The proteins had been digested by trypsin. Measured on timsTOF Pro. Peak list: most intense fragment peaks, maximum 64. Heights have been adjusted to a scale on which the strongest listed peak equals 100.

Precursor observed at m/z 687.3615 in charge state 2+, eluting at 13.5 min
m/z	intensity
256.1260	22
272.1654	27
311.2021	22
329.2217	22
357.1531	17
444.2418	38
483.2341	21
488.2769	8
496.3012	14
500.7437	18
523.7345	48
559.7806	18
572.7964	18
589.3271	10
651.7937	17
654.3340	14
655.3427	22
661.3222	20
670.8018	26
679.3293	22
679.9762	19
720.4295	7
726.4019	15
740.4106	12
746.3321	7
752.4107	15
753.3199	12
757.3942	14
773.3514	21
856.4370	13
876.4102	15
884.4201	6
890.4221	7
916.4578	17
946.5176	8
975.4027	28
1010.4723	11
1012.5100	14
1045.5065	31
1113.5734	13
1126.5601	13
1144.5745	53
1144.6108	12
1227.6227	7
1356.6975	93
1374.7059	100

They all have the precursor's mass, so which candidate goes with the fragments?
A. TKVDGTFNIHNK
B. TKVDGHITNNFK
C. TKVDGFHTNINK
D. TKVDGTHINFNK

Select C (TKVDGFHTNINK).

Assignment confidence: 99%
Annotated peaks: y10 at 1144.5745, b4 at 444.2418, y9 at 1045.5065, b3-H2O at 311.2021, b3 at 329.2217, b9++ at 500.7437, y10++ at 572.7964, y6 at 726.4019, b10 at 1113.5734, y10-H2O at 1126.5601, y7-NH3 at 856.4370, y5 at 589.3271, y4 at 488.2769, b11 at 1227.6227